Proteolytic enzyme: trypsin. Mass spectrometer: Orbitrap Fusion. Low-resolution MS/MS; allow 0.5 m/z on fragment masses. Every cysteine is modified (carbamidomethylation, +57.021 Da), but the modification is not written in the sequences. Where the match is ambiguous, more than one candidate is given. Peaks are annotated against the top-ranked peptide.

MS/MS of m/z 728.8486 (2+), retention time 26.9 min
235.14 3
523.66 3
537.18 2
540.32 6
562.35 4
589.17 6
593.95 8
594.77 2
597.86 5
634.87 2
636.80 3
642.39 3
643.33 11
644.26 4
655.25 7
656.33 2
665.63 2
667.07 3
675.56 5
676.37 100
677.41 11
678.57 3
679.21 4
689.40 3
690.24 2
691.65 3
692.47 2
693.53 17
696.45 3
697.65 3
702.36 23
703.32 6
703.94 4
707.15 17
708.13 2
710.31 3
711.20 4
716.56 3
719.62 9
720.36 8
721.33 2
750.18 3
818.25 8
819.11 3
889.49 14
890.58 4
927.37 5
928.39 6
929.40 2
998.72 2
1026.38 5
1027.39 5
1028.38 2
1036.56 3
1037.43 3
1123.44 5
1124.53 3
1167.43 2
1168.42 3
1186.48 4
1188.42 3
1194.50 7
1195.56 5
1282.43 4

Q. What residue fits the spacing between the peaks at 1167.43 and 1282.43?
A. A difference of 115.00 is observed; it matches aspartate (D), residue mass 115.03.

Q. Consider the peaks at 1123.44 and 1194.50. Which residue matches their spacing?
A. The separation is 71.06, consistent with alanine (A) at residue mass 71.04.

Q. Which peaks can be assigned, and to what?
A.
ion	m/z
y5	655.25
y6 +Y	818.25
y7 +A	889.49
y9 +SF	1123.44
y10 +A	1194.50
b10	1167.43
b11 +D	1282.43
a2	235.14
prec-H2O++	719.62
y5 isotope	656.33
y6 isotope	819.11
y7 isotope	890.58
y9 isotope	1124.53
y10 isotope	1195.56

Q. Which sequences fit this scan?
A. VYASFAYDHIDR (prob. 99%)